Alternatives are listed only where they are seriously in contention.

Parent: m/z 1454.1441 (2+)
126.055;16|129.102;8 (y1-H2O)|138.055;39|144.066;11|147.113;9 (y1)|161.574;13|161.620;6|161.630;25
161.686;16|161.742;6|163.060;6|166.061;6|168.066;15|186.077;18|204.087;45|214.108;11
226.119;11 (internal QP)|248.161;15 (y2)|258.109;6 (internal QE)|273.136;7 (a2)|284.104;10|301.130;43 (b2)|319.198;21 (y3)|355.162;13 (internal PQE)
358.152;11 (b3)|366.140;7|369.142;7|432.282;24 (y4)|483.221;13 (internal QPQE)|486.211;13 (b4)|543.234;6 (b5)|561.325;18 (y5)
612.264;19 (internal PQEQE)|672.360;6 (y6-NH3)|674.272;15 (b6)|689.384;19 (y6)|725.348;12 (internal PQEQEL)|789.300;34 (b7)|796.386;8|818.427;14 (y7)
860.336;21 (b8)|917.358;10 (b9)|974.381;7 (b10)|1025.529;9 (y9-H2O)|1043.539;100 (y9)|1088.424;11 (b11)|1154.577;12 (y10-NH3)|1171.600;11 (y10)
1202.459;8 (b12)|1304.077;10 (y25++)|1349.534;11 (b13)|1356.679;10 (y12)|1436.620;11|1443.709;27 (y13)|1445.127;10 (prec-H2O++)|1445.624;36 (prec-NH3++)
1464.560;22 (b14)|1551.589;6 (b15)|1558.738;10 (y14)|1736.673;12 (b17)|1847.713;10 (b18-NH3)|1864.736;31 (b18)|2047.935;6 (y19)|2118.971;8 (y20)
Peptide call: YHGQGMDAGGNNFDSGQQPQEQELATK (0.99)
PTMs: none | Chemical formula: C120H179N37O46S | Bonds covered: 23 of 26 | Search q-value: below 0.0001 | Measured neutral mass: 2906.274 Da | Order taken from the database: Y1-H2, G16-Q17, P19-Q20

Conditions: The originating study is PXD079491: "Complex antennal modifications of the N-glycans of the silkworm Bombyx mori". Species sampled: Bombyx mori. Experimental condition: extract: HILIC glycopeptide enrichment, trypsin in-solution digest. The digestion used trypsin. MS instrument: Q Exactive HF | fragmentation: HCD.